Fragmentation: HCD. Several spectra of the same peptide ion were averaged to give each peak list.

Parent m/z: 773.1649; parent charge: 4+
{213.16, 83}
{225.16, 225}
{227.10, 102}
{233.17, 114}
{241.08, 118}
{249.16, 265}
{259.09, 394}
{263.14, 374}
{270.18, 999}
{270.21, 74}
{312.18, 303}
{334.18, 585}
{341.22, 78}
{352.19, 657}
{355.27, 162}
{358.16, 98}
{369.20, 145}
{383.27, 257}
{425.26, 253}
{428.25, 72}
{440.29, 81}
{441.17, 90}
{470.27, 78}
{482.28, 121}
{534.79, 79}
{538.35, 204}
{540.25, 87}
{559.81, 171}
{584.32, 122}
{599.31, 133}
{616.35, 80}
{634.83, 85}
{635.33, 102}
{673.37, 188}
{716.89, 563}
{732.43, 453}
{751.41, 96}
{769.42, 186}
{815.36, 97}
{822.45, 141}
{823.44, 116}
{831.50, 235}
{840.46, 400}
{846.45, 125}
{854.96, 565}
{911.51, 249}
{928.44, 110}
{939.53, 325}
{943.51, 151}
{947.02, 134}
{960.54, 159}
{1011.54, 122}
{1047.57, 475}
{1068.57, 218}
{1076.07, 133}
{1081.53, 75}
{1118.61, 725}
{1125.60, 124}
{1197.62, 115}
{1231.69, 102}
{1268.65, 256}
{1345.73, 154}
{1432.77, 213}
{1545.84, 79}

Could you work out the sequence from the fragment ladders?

Precursor (4+) at m/z 773.1649: neutral mass 3088.630 Da.

The y series goes from the C-terminus, and its starting value is water plus a proton (19.018):
y2 312.18: +293.16 = possibly H + R (order not shown)
y3 425.26: +113.08 = L/I
y4 538.35: +113.09 = L/I
y? 732.43: +194.08 = possibly G + H (order not shown)
y? 831.50: +99.07 = V
y? 960.54: +129.04 = E
y? 1047.57: +87.03 = S
y? 1118.61: +71.04 = A
y? 1231.69: +113.08 = L/I
y? 1345.73: +114.04 = N
y? 1432.77: +87.04 = S
y? 1545.84: +113.07 = L/I
Between the last y ion and the whole peptide (MH+): 1543.80 = an unread stretch

b series, read from the N-terminus, starting from a proton (1.007):
b? 270.18: +269.17 = possibly L/I + R (order not shown)
b? 383.27: +113.09 = L/I
b? 440.29: +57.02 = G
b? 769.42: +329.13 = an unread stretch
b? 840.46: +71.04 = A
b? 939.53: +99.07 = V
b? 1068.57: +129.04 = E
b? 1197.62: +129.05 = E
b? 1268.65: +71.03 = A

Between the cleavages of b 1268.65 and y 1545.84, by the precursor mass: 276.16 = possibly L/I + Y (order not shown)

These steps get as far as <gap 269.17>LG<gap 329.13>AVEEA<gap 276.16>LSNLASEV<gap 194.08>LL<gap 293.16>, leaving the gaps open. L = Leu or Ile.

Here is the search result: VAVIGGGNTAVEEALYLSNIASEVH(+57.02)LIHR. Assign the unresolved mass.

269.17 = VAV (calculated 269.174)
329.13 = GGNT (calculated 329.134)
276.16 = LY (calculated 276.147)
194.08 = H(+57.02) (calculated 194.080)
293.16 = HR (calculated 293.160)
Its calculated mass is 3088.631 Da, and the precursor gives 3088.630.

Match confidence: 90%
Not ruled out: VAVIGGGNTAVEEALYLSNIASEVHLIH(+57.02)R (prob. 5%)
Ions assigned, taking the likeliest candidate: 270.18 b3+; 1118.61 y9+; 854.96 y14++; 716.89 y12++; 1047.57 y8+; 732.43 y5+; 840.46 b10+; 259.09 int. EE; 939.53 b11+; 312.18 y2+; 383.27 b4+; 1268.65 b14+; 425.26 y3+; 911.51 y15++; 831.50 y6+; 1068.57 b12+; 1432.77 y12+; 538.35 y4+; 673.37 y11++; 769.42 b9+; 559.81 y9++; 355.27 a4+; 960.54 y7+; 1345.73 y11+; 943.51 y7-NH3+; 822.45 b10-H2O+; 947.02 y16++; 1076.07 y18++; 846.45 y14-NH3++; 1125.60 y19++; 1011.54 y17++; 241.08 int. EE-H2O; 823.44 b10-NH3+; 1197.62 b13+; 1231.69 y10+; 358.16 int. VEE; 751.41 b9-H2O+; 213.16 int. VI; 440.29 b5+; 616.35 y10++; 1545.84 y13+; 341.22 int. AVIG; 428.25 int. LSNI